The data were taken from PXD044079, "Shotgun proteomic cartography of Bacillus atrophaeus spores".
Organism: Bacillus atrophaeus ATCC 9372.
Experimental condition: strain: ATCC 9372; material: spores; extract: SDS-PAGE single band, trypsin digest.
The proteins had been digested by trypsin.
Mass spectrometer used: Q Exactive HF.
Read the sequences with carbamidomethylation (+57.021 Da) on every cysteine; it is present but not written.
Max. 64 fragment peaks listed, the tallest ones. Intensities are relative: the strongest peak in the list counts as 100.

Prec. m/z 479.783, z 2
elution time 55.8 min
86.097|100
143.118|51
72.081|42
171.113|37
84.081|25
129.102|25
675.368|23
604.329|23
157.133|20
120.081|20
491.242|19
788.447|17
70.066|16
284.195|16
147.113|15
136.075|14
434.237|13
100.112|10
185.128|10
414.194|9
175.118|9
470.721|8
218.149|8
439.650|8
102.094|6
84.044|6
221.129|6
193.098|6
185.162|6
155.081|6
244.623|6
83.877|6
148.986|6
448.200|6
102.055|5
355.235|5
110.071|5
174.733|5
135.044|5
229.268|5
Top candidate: AVLAIGTDAK
Conf.: confident, 99%
PTMs: none; Molecular formula: C42H75N11O14; Monoisotopic mass: 957.5495 Da; Share of listed intensity explained: 70%; Bond coverage: 6 of 9; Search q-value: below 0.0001; Protein: Cell shape-determining protein MreB (mreB, A0ABN3Z7E3); Position in protein: 41-50; Neutral mass: 957.551 Da; Residues whose order the peaks leave open: A1-V2, G6-D8
Annotation:
86.097,L/I immonium
143.118,a(2)
72.081,V immonium
171.113,b(2)
84.081,K-NH3 immonium
129.102,y(1)-H2O
675.368,y(7)
604.329,y(6)
157.133,internal-LA-CO
491.242,y(5)
788.447,y(8)
284.195,b(3)
147.113,y(1)
185.128,internal-LA
218.149,y(2)
355.235,b(4)